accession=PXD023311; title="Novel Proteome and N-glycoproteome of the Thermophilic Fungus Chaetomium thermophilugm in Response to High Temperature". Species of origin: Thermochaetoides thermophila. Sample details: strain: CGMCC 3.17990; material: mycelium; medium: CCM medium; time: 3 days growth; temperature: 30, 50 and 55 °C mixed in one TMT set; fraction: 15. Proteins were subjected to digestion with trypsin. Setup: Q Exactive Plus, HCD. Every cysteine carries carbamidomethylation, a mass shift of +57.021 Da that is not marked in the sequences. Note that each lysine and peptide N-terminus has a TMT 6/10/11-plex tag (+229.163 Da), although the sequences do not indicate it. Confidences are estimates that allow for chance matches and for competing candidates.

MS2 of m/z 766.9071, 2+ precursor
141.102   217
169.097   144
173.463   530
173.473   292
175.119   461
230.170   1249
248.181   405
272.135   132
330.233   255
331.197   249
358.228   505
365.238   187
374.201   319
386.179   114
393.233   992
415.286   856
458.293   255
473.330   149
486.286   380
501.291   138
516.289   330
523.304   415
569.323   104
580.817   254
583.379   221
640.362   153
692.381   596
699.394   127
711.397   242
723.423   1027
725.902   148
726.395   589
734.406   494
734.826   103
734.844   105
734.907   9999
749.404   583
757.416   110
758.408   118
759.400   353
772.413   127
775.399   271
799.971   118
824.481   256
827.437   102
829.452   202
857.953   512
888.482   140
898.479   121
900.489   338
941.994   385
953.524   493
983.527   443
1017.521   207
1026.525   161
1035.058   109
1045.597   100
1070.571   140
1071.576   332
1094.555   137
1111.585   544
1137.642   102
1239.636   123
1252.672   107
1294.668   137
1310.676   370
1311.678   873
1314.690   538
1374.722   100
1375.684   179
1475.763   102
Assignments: 175.119 y1 +R | 516.289 y4 +LNN | 758.408 y6 +IE | 829.452 y7 +A | 900.489 y8 +A | 358.228 b1 +Q | 486.286 b2 +Q | 775.399 b5 +M[+15.9949]AA | 888.482 b6 +I | 1017.521 b7 +E | 272.135 y2-NH3 | 386.179 y3-NH3 | 983.527 y9-CH4SO | 1111.585 y10-CH4SO | 569.323 b3-CH4SO | 640.362 b4-CH4SO | 711.397 b5-CH4SO | 824.481 b6-CH4SO | 953.524 b7-CH4SO | 330.233 a1 | 458.293 a2 | 734.907 prec-CH4SO²⁺ | 230.170 whole tag
Candidates:
  QQM[+15.9949]AAIELNNR	very likely
Molecular formula: C60[13C]4H110N19[15N]O21S
Monoisotopic mass: 1531.7980 Da
Precursor mass error: +1.1 ppm
Intensity explained: 54%
Cleavages seen: 8 of 10
Protein's organism: Chaetomium thermophilum
Stretches of unproven order: L8-N10